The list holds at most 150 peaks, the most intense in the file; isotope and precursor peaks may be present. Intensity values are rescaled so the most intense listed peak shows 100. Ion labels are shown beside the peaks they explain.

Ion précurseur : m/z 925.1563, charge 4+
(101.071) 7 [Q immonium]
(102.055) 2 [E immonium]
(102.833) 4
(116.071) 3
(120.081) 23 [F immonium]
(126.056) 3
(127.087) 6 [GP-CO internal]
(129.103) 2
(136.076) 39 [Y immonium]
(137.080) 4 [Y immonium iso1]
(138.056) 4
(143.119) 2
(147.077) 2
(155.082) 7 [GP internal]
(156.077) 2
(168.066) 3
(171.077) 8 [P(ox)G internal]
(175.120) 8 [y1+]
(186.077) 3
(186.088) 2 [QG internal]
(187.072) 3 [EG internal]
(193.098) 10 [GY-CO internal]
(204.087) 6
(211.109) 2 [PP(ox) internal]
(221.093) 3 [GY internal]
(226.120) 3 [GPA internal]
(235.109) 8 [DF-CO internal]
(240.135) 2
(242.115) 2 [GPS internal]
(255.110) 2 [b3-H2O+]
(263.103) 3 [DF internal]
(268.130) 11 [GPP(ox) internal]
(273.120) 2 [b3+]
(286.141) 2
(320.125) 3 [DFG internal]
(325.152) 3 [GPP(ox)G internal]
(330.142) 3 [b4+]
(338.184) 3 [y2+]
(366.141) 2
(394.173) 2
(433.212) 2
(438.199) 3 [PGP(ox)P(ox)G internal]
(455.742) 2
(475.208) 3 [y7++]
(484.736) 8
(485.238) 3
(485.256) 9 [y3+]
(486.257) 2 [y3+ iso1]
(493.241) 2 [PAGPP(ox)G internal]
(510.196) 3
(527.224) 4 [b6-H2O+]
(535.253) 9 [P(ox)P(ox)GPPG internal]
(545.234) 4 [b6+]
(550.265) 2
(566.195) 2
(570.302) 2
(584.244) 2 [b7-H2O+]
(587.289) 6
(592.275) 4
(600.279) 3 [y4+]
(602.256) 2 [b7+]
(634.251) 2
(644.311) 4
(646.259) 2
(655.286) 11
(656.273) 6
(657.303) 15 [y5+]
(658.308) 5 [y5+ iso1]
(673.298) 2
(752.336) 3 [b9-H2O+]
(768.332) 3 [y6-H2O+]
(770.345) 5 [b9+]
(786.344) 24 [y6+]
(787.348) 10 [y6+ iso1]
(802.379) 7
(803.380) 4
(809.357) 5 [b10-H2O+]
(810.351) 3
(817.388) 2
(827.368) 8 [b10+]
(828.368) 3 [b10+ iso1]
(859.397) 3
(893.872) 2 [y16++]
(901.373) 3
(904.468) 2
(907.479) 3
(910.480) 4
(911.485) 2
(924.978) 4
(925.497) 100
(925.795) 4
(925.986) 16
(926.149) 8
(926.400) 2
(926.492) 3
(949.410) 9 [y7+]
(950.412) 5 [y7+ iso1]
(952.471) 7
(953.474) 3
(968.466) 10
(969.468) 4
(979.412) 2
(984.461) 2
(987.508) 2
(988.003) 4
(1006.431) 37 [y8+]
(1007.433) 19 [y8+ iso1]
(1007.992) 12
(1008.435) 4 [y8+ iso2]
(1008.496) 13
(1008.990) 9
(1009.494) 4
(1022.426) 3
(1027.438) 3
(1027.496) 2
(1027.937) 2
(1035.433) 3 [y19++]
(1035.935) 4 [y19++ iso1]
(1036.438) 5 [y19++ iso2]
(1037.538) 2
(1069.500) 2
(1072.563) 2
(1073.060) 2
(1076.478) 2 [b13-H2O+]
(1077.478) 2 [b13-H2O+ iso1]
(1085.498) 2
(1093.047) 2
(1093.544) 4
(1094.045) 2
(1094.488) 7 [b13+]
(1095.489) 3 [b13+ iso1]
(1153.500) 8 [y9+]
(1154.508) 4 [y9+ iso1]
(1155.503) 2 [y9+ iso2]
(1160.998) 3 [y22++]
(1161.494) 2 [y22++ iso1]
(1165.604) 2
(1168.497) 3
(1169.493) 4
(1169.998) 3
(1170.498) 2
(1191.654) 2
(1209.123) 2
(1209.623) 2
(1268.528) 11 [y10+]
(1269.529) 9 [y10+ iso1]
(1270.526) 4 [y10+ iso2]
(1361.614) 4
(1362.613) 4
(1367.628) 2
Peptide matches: {"GSQGSQGPAGPP(ox)GP(ox)P(ox)GPPGP(ox)P(ox)GPSGGGYDFGYEGDFYR": "35%"}
Neutral mass: 3696.596 Da

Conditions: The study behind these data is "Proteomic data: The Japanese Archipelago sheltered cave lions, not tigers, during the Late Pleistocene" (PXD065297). Large felid subfossils from the Japanese Archipelago, long assumed to be tigers, were examined by ancient DNA, palaeoproteomics and radiocarbon dating to resolve their identity. Palaeoproteomics checked ancient bone peptides for lion- or tiger-diagnostic variants, using reference proteomes generated from bones of a modern museum lion and tiger; these runs are the modern reference specimens. Experimental condition: organism: Panthera tigris; material: bone; setting: modern museum specimen; extract: ammonium bicarbonate extraction, trypsin digestion. Digestion was done with trypsin. Spectra were acquired by HCD fragmentation; the instrument was Orbitrap Exploris 480.